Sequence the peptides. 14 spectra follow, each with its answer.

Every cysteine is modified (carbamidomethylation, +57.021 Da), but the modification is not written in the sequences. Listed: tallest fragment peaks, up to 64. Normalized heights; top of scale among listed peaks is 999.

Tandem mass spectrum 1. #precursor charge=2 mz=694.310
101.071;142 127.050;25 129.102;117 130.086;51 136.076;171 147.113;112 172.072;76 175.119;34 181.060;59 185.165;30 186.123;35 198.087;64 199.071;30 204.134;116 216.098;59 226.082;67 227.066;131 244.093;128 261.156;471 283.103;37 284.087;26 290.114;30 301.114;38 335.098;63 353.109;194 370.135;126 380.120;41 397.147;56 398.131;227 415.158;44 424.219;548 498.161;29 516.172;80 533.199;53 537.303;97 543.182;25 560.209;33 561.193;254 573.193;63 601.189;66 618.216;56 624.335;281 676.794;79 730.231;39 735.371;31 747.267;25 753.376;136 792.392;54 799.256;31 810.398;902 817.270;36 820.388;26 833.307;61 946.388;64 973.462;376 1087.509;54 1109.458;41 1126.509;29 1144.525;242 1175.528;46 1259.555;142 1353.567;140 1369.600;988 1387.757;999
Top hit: QDGNYGESIYGGK (confidence 99%)
Calculated mass: 1386.6052 Da
Stretches of unproven order: none
Ions assigned:
101.071,a1+
129.102,y1-H2O+
130.086,y1-NH3+
136.076,immonium Y
147.113,y1+
172.072,int. GN
186.123,y2-H2O+
204.134,y2+
216.098,a2+
226.082,b2-H2O+
227.066,b2-NH3+
244.093,b2+
261.156,y3+
283.103,b3-H2O+
284.087,b3-NH3+
301.114,b3+
397.147,b4-H2O+
398.131,b4-NH3+
415.158,b4+
424.219,y4+
537.303,y5+
560.209,b5-H2O+
561.193,b5-NH3+
618.216,b6-NH3+
624.335,y6+
735.371,y7-H2O+
753.376,y7+
792.392,y8-H2O+
810.398,y8+
833.307,b8-H2O+
946.388,b9-H2O+
973.462,y9+
1087.509,y10+
1109.458,b10-H2O+
1126.509,y11-H2O+
1144.525,y11+
1259.555,y12+

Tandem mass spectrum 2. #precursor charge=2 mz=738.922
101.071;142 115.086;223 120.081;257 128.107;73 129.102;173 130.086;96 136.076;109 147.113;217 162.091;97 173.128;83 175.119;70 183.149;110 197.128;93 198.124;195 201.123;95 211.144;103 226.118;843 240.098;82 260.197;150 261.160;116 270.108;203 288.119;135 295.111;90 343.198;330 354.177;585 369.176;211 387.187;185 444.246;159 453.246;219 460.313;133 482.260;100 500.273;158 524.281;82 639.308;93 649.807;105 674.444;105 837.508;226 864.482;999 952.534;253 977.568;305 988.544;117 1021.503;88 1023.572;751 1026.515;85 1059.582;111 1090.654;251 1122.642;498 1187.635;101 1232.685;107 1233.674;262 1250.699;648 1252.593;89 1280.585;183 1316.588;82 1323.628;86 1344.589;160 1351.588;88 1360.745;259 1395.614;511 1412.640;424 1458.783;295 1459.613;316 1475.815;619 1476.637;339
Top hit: DATVLIPVLSSFSK (confidence 90%)
Calculated mass: 1475.8235 Da
Stretches of unproven order: D1-T3, P7-S13
Ions assigned:
120.081,immonium F
129.102,y1-H2O+
130.086,y1-NH3+
147.113,y1+
270.108,b3-H2O+
288.119,b3+
369.176,b4-H2O+
387.187,b4+
482.260,b5-H2O+
500.273,b5+
864.482,y8+
977.568,y9+
1090.654,y10+

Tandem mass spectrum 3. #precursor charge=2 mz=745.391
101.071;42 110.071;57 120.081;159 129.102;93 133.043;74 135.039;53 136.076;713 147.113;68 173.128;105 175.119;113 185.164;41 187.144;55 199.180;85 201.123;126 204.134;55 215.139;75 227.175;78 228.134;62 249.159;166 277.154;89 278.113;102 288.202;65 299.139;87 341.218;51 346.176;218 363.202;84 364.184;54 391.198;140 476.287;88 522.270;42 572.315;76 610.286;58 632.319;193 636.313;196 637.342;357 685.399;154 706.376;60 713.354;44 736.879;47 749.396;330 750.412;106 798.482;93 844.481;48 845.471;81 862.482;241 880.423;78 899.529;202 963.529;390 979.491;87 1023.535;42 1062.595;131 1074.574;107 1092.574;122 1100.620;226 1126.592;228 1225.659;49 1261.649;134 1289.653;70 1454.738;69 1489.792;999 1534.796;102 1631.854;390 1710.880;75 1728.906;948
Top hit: LSYYTILNLM[Oxidation]SR (confidence 99%)
Calculated mass: 1488.7647 Da
Stretches of unproven order: L1-S2, L9-S11
Ions assigned:
136.076,immonium Y
173.128,a2+
175.119,y1+
201.123,b2+
341.218,int. ILN
346.176,b3-H2O+
364.184,b3+
522.270,y4+
572.315,y5-CH4SO+
610.286,b5-H2O+
636.313,y5+
685.399,y6-CH4SO+
736.879,p-NH3++
749.396,y6+
798.482,y7-CH4SO+
862.482,y7+
899.529,y8-CH4SO+
963.529,y8+
1062.595,y9-CH4SO+
1126.592,y9+
1225.659,y10-CH4SO+
1289.653,y10+

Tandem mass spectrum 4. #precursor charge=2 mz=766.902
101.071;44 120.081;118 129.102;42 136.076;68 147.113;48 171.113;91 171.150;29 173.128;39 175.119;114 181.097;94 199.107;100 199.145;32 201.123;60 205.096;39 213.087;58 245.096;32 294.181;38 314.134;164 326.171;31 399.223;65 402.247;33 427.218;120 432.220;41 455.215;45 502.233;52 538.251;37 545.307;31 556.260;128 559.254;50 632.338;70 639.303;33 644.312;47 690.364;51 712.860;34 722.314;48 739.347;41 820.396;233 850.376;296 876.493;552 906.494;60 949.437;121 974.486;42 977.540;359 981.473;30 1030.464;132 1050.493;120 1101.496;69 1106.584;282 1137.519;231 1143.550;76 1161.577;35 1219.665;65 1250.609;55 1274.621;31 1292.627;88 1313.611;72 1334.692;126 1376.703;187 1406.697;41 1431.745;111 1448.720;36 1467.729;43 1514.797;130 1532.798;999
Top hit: TPDLETPSYQILR (confidence 99%)
Calculated mass: 1531.7882 Da
Stretches of unproven order: P7-L12
Ions assigned:
101.071,immonium Q
136.076,immonium Y
171.113,a2+
175.119,y1+
181.097,b2-H2O+
199.107,b2+
314.134,b3+
326.171,int. PDL
399.223,a4+
427.218,b4+
455.215,int. PDLE
538.251,b5-H2O+
556.260,b5+
639.303,b6-H2O+
876.493,y7+
977.540,y8+
1106.584,y9+
1219.665,y10+
1334.692,y11+
1431.745,y12+
1532.798,p+

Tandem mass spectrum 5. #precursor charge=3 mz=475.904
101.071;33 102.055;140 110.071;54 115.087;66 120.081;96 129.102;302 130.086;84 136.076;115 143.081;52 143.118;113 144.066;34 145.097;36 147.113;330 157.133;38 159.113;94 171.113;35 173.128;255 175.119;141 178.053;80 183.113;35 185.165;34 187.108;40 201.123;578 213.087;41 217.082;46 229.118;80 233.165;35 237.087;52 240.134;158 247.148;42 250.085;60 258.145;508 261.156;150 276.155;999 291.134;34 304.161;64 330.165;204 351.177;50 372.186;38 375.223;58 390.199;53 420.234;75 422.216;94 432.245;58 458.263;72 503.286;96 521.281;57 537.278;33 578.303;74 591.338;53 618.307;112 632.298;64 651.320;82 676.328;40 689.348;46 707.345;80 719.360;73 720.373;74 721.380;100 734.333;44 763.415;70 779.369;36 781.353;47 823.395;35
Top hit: AAAHAVGETDLENK (confidence 99%)
Calculated mass: 1424.6896 Da
Stretches of unproven order: A3-H4
Ions assigned:
102.055,immonium E
110.071,immonium H
115.087,a2+
129.102,y1-H2O+
130.086,y1-NH3+
143.081,b2+
147.113,y1+
261.156,y2+
330.165,int. TDL
351.177,b4+
372.186,y3-H2O+
390.199,y3+
422.216,b5+
503.286,y4+
521.281,b6+
578.303,b7+
618.307,y5+
689.348,b8-H2O+
707.345,b8+
719.360,y6+

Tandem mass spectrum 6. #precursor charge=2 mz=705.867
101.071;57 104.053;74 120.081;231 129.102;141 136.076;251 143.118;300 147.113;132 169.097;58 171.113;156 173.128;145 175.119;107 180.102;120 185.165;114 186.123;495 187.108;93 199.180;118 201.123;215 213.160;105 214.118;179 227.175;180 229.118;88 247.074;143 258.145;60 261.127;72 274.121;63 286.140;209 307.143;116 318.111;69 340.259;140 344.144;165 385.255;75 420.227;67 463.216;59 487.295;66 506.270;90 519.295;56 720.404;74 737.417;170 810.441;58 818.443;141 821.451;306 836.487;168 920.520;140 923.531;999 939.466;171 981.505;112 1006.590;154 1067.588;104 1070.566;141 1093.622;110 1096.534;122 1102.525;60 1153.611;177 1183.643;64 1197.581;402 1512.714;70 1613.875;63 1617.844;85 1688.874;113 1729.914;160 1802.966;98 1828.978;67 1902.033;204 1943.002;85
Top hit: MDASGLVTFLQTK (confidence 90%)
Calculated mass: 1409.7225 Da
Stretches of unproven order: M1-D2, G5-L6, T8-T12
Ions assigned:
101.071,immonium Q
104.053,immonium M
120.081,immonium F
129.102,y1-H2O+
147.113,y1+
247.074,b2+
318.111,b3+
737.417,y6+
836.487,y7+
1006.590,y9+
1093.622,y10+
Probably mixed in: DLDFVTTLPYAR/2 at m/z 705.87, with y1+ 175.119, b2+ 229.118, b3+ 344.144, y4+ 506.270, y6+ 720.404, y7+ 821.451, y8+ 920.520, y9+ 1067.588

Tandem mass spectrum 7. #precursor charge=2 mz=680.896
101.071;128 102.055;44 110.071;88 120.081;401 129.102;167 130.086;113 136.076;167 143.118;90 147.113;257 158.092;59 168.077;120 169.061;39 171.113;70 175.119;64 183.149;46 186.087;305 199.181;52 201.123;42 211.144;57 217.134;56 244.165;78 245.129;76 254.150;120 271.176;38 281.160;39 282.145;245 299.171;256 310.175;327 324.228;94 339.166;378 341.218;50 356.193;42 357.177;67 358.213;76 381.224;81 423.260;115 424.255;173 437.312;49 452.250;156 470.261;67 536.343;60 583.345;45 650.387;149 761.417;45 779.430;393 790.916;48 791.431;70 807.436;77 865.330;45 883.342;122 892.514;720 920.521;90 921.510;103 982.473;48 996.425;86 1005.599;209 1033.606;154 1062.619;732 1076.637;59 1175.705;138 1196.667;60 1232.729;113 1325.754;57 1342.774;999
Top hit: QGIGLLENLLYK (confidence 99%)
Calculated mass: 1359.7762 Da
Stretches of unproven order: none
Ions assigned:
101.071,a1+
102.055,immonium E
129.102,y1-H2O+
130.086,y1-NH3+
136.076,immonium Y
143.118,int. GI-CO
147.113,y1+
158.092,a2+
168.077,b2-H2O+
169.061,b2-NH3+
171.113,int. GI
186.087,b2+
271.176,a3+
281.160,b3-H2O+
282.145,b3-NH3+
299.171,b3+
310.175,y2+
339.166,b4-NH3+
341.218,int. NLL
356.193,b4+
357.177,int. LEN
423.260,y3+
452.250,b5-NH3+
470.261,int. LLEN
536.343,y4+
650.387,y5+
761.417,y6-H2O+
779.430,y6+
807.436,b8-H2O+
892.514,y7+
920.521,b9-H2O+
921.510,b9-NH3+
1005.599,y8+
1033.606,b10-H2O+
1062.619,y9+
1175.705,y10+
1196.667,b11-H2O+
1232.729,y11+

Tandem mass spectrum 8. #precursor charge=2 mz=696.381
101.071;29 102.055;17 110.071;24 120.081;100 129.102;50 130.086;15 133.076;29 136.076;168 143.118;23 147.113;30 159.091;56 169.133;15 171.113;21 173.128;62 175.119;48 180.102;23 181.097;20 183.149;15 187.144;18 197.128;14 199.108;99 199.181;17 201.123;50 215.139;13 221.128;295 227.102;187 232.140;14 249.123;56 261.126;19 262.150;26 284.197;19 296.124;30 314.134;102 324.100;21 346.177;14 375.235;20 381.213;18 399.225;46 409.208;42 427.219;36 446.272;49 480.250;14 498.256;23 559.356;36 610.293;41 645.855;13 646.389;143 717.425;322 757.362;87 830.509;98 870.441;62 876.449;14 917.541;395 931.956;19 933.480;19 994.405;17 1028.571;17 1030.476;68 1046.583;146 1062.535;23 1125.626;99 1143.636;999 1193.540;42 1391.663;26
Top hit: TFPESIASLAISR (confidence 99%)
Calculated mass: 1390.7456 Da
Stretches of unproven order: none
Ions assigned:
102.055,immonium E
120.081,immonium F
173.128,int. SI-CO
175.119,y1+
199.108,int. PE-CO
201.123,int. SI
221.128,a2+
227.102,int. PE
249.123,b2+
262.150,y2+
296.124,int. PES-H2O
314.134,int. PES
346.177,b3+
375.235,y3+
427.219,int. PESI
446.272,y4+
498.256,int. PESIA
559.356,y5+
645.855,y12++
646.389,y6+
717.425,y7+
830.509,y8+
917.541,y9+
1028.571,y10-H2O+
1046.583,y10+
1125.626,y11-H2O+
1143.636,y11+

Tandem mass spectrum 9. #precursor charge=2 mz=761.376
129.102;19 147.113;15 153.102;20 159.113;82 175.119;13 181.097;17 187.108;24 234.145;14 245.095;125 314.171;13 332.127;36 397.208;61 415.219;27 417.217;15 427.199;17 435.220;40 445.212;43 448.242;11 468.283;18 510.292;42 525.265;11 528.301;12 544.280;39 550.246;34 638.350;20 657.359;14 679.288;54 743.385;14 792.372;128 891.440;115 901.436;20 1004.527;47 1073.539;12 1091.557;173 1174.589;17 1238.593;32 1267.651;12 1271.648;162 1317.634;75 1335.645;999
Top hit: SVPM[Oxidation]SLVLEDSNSK (confidence 99%)
Calculated mass: 1520.7392 Da
Stretches of unproven order: S1-V2, S11-N12
Ions assigned:
129.102,y1-H2O+
147.113,y1+
159.113,a2+
187.108,b2+
234.145,y2+
245.095,int. PM[Oxidation]
332.127,int. PM[Oxidation]S
435.220,y4+
445.212,int. PM[Oxidation]SL
544.280,int. PM[Oxidation]SLV
550.246,y5+
657.359,int. PM[Oxidation]SLVL
679.288,y6+
792.372,y7+
891.440,y8+
1004.527,y9+
1073.539,y10-H2O+
1091.557,y10+
1174.589,y11-CH4SO+
1238.593,y11+
1271.648,y12-CH4SO+
1317.634,y12-H2O+
1335.645,y12+

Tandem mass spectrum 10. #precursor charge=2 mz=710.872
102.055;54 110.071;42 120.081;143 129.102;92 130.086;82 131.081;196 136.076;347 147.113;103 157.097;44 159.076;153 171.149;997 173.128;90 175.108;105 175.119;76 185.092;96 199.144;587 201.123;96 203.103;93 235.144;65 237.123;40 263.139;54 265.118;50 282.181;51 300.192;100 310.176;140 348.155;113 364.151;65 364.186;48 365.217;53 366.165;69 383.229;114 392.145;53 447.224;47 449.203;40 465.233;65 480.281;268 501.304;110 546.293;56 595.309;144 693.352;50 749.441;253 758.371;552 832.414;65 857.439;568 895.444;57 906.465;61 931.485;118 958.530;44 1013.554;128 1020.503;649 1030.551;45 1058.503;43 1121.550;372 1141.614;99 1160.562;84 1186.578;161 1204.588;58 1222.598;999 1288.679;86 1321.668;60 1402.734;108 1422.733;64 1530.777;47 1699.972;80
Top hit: VVTTYVYDGLYK (confidence 99%)
Calculated mass: 1419.7286 Da
Protein: Histone-lysine N-methyltransferase, H3 lysine-9 specific SUVH6 isoform X1 (LOC107785273, A0A1S3ZCR7)
Location: 753-764
Stretches of unproven order: G9-L10
Ions assigned:
129.102,y1-H2O+
130.086,y1-NH3+
136.076,immonium Y
147.113,y1+
171.149,a2+
173.128,int. VT-CO
175.108,int. TT-CO
185.092,int. TT-H2O
199.144,b2+
201.123,int. VT
203.103,int. TT
235.144,int. YV-CO
237.123,int. TY-CO
263.139,int. YV
265.118,int. TY
282.181,b3-H2O+
300.192,b3+
310.176,y2+
348.155,int. TTY-H2O
364.186,int. TYV
366.165,int. TTY
383.229,b4-H2O+
449.203,int. YDGL
465.233,int. VTTY
480.281,y4+
546.293,b5-H2O+
595.309,y5+
758.371,y6+
857.439,y7+
1020.503,y8+
1121.550,y9+
1204.588,y10-H2O+
1222.598,y10+
1321.668,y11+

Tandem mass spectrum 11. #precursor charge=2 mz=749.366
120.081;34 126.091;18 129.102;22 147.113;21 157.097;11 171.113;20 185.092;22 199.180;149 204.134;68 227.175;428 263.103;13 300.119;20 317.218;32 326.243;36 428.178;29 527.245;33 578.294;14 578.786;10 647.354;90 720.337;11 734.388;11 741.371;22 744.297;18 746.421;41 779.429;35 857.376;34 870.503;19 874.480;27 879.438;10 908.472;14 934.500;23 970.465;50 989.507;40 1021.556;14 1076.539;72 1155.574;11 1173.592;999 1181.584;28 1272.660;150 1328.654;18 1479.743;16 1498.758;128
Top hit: FDSDVSLEVIAM[Oxidation]R (confidence 90%)
Calculated mass: 1496.7181 Da
Stretches of unproven order: F1-D2, S3-V5, S6-L7, E8-R13
Ions assigned:
120.081,immonium F
263.103,b2+
734.388,y6+
870.503,y8-CH4SO+
934.500,y8+

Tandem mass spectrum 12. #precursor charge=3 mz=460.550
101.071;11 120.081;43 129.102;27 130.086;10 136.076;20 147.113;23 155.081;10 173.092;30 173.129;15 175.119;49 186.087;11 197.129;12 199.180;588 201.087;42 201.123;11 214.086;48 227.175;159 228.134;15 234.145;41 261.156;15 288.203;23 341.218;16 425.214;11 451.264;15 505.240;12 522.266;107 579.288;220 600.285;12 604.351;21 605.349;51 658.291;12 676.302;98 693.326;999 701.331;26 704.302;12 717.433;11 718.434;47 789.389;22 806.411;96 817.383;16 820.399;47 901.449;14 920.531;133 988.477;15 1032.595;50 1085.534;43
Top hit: FM[Oxidation]PSSLTSNSHR (confidence 90%)
Calculated mass: 1378.6299 Da
Stretches of unproven order: F1-M2, S5-L6, S8-H11
Ions assigned:
120.081,immonium F
175.119,y1+
600.285,y5+
701.331,y6+
901.449,y8+
988.477,y9+
1085.534,y10+

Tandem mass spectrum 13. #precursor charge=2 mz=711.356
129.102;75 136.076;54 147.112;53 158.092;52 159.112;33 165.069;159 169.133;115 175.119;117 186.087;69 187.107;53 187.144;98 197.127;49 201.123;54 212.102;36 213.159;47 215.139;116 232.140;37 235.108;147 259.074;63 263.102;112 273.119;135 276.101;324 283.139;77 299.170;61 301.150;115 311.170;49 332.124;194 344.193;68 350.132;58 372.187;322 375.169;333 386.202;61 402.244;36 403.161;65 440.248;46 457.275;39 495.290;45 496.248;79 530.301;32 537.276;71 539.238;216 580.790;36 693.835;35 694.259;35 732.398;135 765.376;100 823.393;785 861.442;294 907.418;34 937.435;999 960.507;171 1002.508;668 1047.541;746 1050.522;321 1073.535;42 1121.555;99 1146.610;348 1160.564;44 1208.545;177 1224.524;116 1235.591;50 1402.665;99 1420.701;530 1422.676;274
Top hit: VSNAINPTESYAR (confidence 99%)
Calculated mass: 1420.6947 Da
Stretches of unproven order: V1-S2, P7-E9, S10-A12
Ions assigned:
136.076,immonium Y
158.092,y1-NH3+
159.112,a2+
175.119,y1+
187.107,b2+
273.119,int. SNA
283.139,b3-H2O+
299.170,int. NAI
301.150,b3+
344.193,a4+
372.187,b4+
386.202,int. SNAI
496.248,y4+
823.393,y7+
937.435,y8+
1050.522,y9+
1121.555,y10+
1235.591,y11+

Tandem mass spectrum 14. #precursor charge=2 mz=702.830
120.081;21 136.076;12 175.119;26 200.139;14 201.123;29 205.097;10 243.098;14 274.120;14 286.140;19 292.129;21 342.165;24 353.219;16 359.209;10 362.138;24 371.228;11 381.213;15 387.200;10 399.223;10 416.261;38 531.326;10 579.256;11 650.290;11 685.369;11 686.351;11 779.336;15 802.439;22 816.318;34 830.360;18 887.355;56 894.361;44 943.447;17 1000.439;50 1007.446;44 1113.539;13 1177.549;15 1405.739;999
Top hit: FGSILASCSYDGK (confidence 90%)
Calculated mass: 1403.6391 Da
Stretches of unproven order: F1-G2, S7-K13
Ions assigned:
120.081,immonium F
136.076,immonium Y
205.097,b2+
274.120,b3-H2O+
292.129,b3+
387.200,b4-H2O+
816.318,y7+
887.355,y8+
1000.439,y9+

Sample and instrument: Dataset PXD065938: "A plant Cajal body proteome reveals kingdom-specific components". The analysed material came from Nicotiana benthamiana. Protease: trypsin. Peaks come from MaxQuant's processed lists, in which most multiply charged fragments are given as 1+.